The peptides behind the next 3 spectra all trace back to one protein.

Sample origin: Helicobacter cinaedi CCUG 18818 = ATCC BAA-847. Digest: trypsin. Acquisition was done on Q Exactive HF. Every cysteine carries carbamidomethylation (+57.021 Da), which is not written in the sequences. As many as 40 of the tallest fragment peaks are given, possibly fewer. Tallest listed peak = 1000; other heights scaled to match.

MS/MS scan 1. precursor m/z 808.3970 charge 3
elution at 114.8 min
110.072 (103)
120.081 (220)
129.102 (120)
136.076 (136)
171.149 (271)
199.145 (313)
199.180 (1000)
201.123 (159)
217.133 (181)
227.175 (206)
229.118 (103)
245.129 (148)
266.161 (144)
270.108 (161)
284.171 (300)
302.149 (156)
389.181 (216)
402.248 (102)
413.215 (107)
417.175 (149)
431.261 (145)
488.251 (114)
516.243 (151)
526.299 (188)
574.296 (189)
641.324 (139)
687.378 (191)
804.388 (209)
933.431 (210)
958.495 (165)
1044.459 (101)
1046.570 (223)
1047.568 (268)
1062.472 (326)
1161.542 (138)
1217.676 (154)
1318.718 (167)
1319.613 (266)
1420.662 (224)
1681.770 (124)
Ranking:
* IIDGPFVNFTGTVEEYDLEHK (firm, 99%)
Fragment ions:
y2 284.17
y3 413.22
y4 526.30
y5 641.32
y6 804.39
y7 933.43
y8 1062.47
y9 1161.54
y11 1319.61
y12 1420.66
y14 1681.77
b2 227.18
y1-18 129.10
y2-18 266.16
y8-18 1044.46
a2 199.18
internal TV 201.12
internal PF-28 217.13
internal ID 229.12
internal PF 245.13
internal DGP 270.11
internal GPF 302.15
internal DGPF 417.18
imm(H) 110.07
imm(F) 120.08
imm(Y) 136.08

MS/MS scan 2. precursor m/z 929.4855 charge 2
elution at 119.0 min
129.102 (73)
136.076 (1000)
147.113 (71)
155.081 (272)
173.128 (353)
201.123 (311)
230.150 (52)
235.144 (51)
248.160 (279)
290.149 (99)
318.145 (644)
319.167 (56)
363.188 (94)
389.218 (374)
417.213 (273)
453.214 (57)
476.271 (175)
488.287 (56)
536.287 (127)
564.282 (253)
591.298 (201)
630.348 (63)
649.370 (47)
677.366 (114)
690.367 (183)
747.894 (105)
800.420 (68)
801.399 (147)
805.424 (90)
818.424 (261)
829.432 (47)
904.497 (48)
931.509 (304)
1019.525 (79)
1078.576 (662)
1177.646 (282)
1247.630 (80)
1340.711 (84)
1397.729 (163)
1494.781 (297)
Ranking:
* SLYPGYVFIQVDLDTK (firm, 99%)
Fragment ions:
y1 147.11
y2 248.16
y3 363.19
y4 476.27
y5 591.30
y6 690.37
y7 818.42
y8 931.51
y9 1078.58
y10 1177.65
y11 1340.71
y12 1397.73
y13 1494.78
y13^2 747.89
y14^2 829.43
b2 201.12
y1-18 129.10
y2-18 230.15
y7-18 800.42
y7-17 801.40
a2 173.13
internal PG 155.08
internal YPG 318.15
internal FIQ 389.22
internal PGYV 417.21
internal VFIQ 488.29
internal PGYVF 564.28
internal PGYVFI 677.37
imm(Y) 136.08

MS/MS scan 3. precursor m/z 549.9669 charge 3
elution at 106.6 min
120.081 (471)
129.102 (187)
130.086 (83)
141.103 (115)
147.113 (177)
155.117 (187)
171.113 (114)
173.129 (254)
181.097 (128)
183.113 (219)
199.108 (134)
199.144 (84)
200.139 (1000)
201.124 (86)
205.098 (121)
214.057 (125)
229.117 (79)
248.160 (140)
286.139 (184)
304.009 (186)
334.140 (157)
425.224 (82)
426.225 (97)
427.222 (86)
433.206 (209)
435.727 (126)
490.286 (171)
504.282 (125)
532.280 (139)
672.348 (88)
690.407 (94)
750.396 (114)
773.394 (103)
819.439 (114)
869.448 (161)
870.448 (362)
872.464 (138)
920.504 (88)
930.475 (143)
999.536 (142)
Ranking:
* FGEVVVPTESIIETK (firm, 99%)
Fragment ions:
y1 147.11
y2 248.16
y4 490.29
y6 690.41
y7 819.44
y8 920.50
b2 205.10
b3 334.14
b4 433.21
b5 532.28
y1-18 129.10
y1-17 130.09
y9-18 999.54
a5 504.28
internal GEV 286.14
internal VPTE 427.22
imm(F) 120.08

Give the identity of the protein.
Transcription termination/antitermination protein NusG (nusG, A0AAI8QHF4).

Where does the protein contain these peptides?
FGEVVVPTESIIETK (33-47), SLYPGYVFIQVDLDTK (54-69), IIDGPFVNFTGTVEEYDLEHK (125-145).

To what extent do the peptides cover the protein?
They cover 52 of 171 residues (30%).